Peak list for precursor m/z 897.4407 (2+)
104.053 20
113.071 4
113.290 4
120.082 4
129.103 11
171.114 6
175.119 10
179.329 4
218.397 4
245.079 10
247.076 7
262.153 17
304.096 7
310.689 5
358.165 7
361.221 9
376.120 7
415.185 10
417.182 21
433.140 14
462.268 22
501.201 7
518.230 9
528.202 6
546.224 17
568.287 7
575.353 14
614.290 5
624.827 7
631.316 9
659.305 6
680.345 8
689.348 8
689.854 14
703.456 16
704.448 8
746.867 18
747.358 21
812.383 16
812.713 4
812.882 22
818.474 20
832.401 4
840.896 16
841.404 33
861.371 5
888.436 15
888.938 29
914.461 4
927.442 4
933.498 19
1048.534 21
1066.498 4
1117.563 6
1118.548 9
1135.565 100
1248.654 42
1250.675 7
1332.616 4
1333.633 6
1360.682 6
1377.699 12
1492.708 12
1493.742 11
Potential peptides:
* LGMDELSDDDKLTVSR (confident)
Modifications: none | Chemical formula: C73H124N20O30S | Error: +8.7 ppm | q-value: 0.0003 | Termini: one end was not made by the enzyme | Residues whose order the peaks leave open: none
Labelled peaks: {"104.053": "M immonium", "171.114": "b2", "175.119": "y1", "245.079": "int(DE)", "247.076": "int(MD)", "262.153": "y2", "304.096": "int(GMD)", "358.165": "int(DEL)", "361.221": "y3", "376.120": "int(MDE)", "417.182": "b4", "433.140": "int(GMDE)", "462.268": "y4", "518.230": "a5", "546.224": "b5", "568.287": "y10(2+)", "575.353": "y5", "624.827": "y11(2+)", "631.316": "a6", "659.305": "b6", "680.345": "y12-H2O(2+)", "689.348": "y12(2+)", "703.456": "y6", "746.867": "y13(2+)", "812.383": "y14(2+)", "812.882": "y14(2+) isotope", "818.474": "y7", "840.896": "y15(2+)", "861.371": "b8", "888.436": "prec-H2O(2+)", "888.938": "prec-H2O(2+) isotope", "933.498": "y8", "1048.534": "y9", "1117.563": "y10-H2O", "1118.548": "y10-NH3", "1135.565": "y10", "1248.654": "y11", "1332.616": "b12", "1360.682": "y12-NH3", "1377.699": "y12", "1492.708": "y13"}

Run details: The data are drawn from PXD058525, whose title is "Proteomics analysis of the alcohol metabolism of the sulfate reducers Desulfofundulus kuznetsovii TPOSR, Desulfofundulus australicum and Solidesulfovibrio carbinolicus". Experimental condition: material: cells; genotype: wild type; treatment: electron donor: ethanol; dose: 20 mM; medium: sulfate basal medium with cobalt and vitamin B12; time: mid-exponential phase. Proteins were proteolysed with trypsin. Tandem mass spectra were obtained on Orbitrap Exploris 480 by means of HCD fragmentation.